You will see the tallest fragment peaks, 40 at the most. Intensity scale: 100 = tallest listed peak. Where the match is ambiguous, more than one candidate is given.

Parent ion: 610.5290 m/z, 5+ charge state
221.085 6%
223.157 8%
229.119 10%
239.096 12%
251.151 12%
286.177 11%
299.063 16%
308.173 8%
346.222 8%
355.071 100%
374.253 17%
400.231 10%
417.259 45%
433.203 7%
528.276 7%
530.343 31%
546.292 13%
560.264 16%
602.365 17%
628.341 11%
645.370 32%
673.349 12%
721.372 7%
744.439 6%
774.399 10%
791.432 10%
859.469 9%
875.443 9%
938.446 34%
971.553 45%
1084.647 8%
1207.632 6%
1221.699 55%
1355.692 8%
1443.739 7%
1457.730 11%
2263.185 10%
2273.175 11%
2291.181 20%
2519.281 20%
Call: VAHEC[Carbamidomethyl]ILDIRPLKEETGISELDIAK[Carbamyl]R
How sure: 40%
Other contenders: anything else - 60%
Neutral mass: 3047.609 Da
Peak identities: 346.22 -> y2, 417.26 -> y3, 530.34 -> y4, 645.37 -> y5, 308.17 -> b3, 938.45 -> b8, 1207.63 -> b10, 2291.18 -> b20, 2519.28 -> b22, 400.23 -> y3-NH3, 628.34 -> y5-NH3, 2273.18 -> b20-H2O, 2263.19 -> a20

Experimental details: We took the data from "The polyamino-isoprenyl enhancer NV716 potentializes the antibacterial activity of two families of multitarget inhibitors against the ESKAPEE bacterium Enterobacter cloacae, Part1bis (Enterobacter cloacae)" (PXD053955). Material from Enterobacter cloacae was analysed. Sample details: strain: ATCC 23355; material: cell lysate; extract: streptavidin enrichment of click-labelled proteins. Enzyme: trypsin. Instrument: Q Exactive Plus. Note that fragments of known charge are reported as if singly charged.